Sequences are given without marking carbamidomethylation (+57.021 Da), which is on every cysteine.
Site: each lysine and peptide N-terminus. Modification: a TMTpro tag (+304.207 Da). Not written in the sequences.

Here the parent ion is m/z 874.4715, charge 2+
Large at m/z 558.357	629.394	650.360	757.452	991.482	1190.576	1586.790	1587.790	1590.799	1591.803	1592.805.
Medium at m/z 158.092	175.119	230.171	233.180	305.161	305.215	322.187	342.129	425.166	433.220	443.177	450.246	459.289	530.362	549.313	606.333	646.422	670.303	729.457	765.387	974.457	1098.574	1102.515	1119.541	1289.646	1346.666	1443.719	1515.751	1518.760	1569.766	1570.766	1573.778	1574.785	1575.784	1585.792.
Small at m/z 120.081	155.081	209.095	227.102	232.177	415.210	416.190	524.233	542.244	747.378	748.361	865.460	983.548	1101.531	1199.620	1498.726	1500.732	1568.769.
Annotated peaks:
120.08 → imm. F
158.09 → y1-NH3
175.12 → y1
227.10 → int. PE
305.16 → y2-NH3
305.22 → cleaved tag
322.19 → y2
342.13 → int. PED
433.22 → y3-NH3
443.18 → int. PEDT
450.25 → y3
459.29 → b2
530.36 → a3
542.24 → int. PEDTV
549.31 → y4
558.36 → b3
629.39 → b4
650.36 → y5
670.30 → int. PEDTVQ
729.46 → a5
747.38 → y6-H2O
748.36 → y6-NH3
757.45 → b5
765.39 → y6
865.46 → precursor-H2O(2+)
974.46 → y8-NH3
983.55 → b7
991.48 → y8
1098.57 → b8
1101.53 → y9-H2O
1102.52 → y9-NH3
1119.54 → y9
1190.58 → y10
1199.62 → b9
1289.65 → y11
1346.67 → y12
Best candidate: PGVAQPEDTVQFR
Probability correct: 99%
Lower-ranked matches: nothing close
Modified residues: only the fixed ones
Monoisotopic mass: 1746.9225 Da
Matched intensity: 55%
Backbone bonds with an ion: 11 of 12
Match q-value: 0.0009
Organism: Homo sapiens

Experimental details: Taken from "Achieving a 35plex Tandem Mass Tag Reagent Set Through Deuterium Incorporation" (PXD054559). Sample organism: Homo sapiens. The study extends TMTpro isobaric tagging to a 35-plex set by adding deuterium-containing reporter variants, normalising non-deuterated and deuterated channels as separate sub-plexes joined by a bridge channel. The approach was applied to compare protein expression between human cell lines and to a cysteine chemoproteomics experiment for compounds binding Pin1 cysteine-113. The sample: material: cells. Protease: trypsin. Ion dissociation was performed by HCD.